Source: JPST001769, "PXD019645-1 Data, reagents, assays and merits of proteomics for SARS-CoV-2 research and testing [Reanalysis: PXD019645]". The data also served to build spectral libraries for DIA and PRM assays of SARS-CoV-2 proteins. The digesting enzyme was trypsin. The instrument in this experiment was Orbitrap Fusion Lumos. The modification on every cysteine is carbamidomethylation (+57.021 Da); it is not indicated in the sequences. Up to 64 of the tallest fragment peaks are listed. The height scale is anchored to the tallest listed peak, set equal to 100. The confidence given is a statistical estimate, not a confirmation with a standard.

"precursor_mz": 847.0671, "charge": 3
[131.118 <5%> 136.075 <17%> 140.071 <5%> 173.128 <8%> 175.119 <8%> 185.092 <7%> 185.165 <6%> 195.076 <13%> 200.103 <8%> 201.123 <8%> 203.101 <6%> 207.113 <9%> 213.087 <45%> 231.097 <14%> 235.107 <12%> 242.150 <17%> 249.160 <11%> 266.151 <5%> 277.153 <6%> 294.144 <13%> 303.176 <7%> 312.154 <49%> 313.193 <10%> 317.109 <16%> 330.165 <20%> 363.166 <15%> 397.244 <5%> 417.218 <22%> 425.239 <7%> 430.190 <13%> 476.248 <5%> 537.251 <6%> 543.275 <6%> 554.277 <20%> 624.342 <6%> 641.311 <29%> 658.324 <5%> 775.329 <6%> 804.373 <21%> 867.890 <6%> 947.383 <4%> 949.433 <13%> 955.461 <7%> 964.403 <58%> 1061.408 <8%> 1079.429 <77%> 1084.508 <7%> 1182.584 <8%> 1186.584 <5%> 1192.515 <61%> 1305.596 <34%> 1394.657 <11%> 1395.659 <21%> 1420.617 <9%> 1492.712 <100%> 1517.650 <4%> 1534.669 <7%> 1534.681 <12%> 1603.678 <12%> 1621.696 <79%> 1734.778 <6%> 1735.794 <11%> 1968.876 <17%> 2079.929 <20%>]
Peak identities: {"y1": 175.119, "y2": 303.176, "y3": 417.218, "y4": 554.277, "y5": 641.311, "y6": 804.373, "y7": 964.403, "y8": 1079.429, "y9": 1192.515, "y10": 1305.596, "y11": 1420.617, "y12": 1534.669, "y13": 1621.696, "y14": 1734.778, "y14^2": 867.890, "y15^2": 949.433, "y16": 1968.876, "b2": 231.097, "b3": 330.165, "y4-NH3": 537.251, "y7-NH3": 947.383, "y8-H2O": 1061.408, "y12-NH3": 1517.650, "y13-H2O": 1603.678, "y17-NH3": 2079.929, "b2-H2O": 213.087, "b3-H2O": 312.154, "b4-H2O": 425.239, "a2": 203.101, "internal TV-CO": 173.128, "internal QA": 200.103, "internal TV": 201.123, "internal AY-CO": 207.113, "internal AY": 235.107, "internal LQ": 242.150, "internal YI-CO": 249.160, "internal YI": 277.153, "internal SND": 317.109, "internal QAY": 363.166, "internal ISND": 430.190, "internal LQAY": 476.248, "imm Y": 136.075, "y14 isotope": 1735.794}
Best candidate: ETVLQAYISNDLLDCYSHNQR, firm, 99%
Precursor error: -0.6 ppm; Intensity explained: 76%; Bond coverage: 18 of 20; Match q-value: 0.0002